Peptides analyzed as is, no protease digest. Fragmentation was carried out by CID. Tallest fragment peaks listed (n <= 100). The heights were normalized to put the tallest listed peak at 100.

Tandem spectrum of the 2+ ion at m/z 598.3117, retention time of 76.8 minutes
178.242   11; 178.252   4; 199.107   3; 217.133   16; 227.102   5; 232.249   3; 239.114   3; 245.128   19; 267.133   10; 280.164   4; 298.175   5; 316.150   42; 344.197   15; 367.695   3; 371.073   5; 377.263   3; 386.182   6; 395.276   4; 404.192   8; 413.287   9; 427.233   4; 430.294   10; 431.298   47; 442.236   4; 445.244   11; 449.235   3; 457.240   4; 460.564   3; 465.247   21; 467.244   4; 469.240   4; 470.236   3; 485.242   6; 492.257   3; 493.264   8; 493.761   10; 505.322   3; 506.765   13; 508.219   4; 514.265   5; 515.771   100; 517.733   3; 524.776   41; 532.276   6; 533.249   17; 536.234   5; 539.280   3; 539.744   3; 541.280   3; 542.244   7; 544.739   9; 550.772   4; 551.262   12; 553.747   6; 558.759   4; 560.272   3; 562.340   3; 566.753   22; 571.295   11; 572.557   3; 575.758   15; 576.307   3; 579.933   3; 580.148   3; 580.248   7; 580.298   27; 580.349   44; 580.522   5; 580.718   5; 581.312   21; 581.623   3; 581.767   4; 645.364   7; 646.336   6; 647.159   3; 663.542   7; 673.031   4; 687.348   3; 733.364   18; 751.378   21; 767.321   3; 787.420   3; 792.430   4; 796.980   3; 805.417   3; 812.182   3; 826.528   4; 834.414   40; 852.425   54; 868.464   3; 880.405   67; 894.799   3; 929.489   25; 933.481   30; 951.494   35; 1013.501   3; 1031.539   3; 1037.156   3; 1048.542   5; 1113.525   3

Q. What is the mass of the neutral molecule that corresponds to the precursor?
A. A neutral mass of 1194.609 Da follows from (m/z − 1.00728) × 2.

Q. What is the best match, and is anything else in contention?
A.
1) FPVTSIFHTF	almost certain

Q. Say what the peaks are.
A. 515.771 b9(2+) | 852.425 y7 | 524.776 y9(2+) | 834.414 y7-H2O | 951.494 y8 | 933.481 y8-H2O | 929.489 b8 | 751.378 y6 | 465.247 b8(2+) | 245.128 b2 | 733.364 y6-H2O | 533.249 y4-H2O | 217.133 a2 | 344.197 b3 | 506.765 b9-H2O(2+) | 551.262 y4 | 445.244 b4 | 267.133 y2 | 404.192 y3 | 645.364 b6 | 386.182 y3-H2O | 646.336 y5-H2O | 532.276 b5 | 1048.542 y9 | 298.175 int(PVT) | 514.265 b5-H2O | 427.233 b4-H2O | 792.430 b7 | 280.164 int(PVT-H2O) | 467.244 y8-H2O(2+) | 239.114 int(HT)

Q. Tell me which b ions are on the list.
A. b2, b3, b4, b5, b6, b7, b8 and b9.

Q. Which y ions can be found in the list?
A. y2, y3, y4, y6, y7, y8 and y9.